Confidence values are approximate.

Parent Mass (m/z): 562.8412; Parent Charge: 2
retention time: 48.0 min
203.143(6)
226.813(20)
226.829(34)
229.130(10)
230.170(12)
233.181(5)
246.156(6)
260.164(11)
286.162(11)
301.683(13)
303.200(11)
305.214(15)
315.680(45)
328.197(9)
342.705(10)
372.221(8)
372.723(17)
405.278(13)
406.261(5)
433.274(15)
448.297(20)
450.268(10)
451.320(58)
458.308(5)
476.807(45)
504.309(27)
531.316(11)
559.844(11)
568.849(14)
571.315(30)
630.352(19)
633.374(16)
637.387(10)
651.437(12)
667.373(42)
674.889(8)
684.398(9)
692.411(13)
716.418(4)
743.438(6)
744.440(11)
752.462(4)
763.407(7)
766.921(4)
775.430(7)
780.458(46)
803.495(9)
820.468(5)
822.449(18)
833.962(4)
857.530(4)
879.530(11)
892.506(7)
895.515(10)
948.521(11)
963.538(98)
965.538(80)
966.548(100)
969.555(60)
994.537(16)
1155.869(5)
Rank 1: (tmtpro)-QAYLVAR (98%)
PTMs: a TMTpro tag on the N-terminus
Share of listed intensity explained: 19%
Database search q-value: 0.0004
Peak labels:
203.143(6) = n/a
226.813(20) = n/a
226.829(34) = n/a
229.130(10) = y2-NH3
230.170(12) = n/a
233.181(5) = n/a
246.156(6) = y2
260.164(11) = n/a
286.162(11) = n/a
301.683(13) = n/a
303.200(11) = n/a
305.214(15) = cleaved tag
315.680(45) = n/a
328.197(9) = y3-NH3
342.705(10) = n/a
372.221(8) = n/a
372.723(17) = n/a
405.278(13) = a1
406.261(5) = n/a
433.274(15) = b1
448.297(20) = n/a
450.268(10) = n/a
451.320(58) = n/a
458.308(5) = y4
476.807(45) = n/a
504.309(27) = b2
531.316(11) = n/a
559.844(11) = n/a
568.849(14) = n/a
571.315(30) = n/a
630.352(19) = n/a
633.374(16) = n/a
637.387(10) = n/a
651.437(12) = n/a
667.373(42) = b3
674.889(8) = n/a
684.398(9) = n/a
692.411(13) = y6
716.418(4) = n/a
743.438(6) = n/a
744.440(11) = n/a
752.462(4) = a4
763.407(7) = n/a
766.921(4) = n/a
775.430(7) = n/a
780.458(46) = b4
803.495(9) = n/a
820.468(5) = n/a
822.449(18) = n/a
833.962(4) = n/a
857.530(4) = n/a
879.530(11) = b5
892.506(7) = n/a
895.515(10) = n/a
948.521(11) = n/a
963.538(98) = n/a
965.538(80) = n/a
966.548(100) = n/a
969.555(60) = n/a
994.537(16) = n/a
1155.869(5) = n/a

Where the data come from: Proteins were subjected to digestion with trypsin. The mass spectrometer was Orbitrap Fusion Lumos.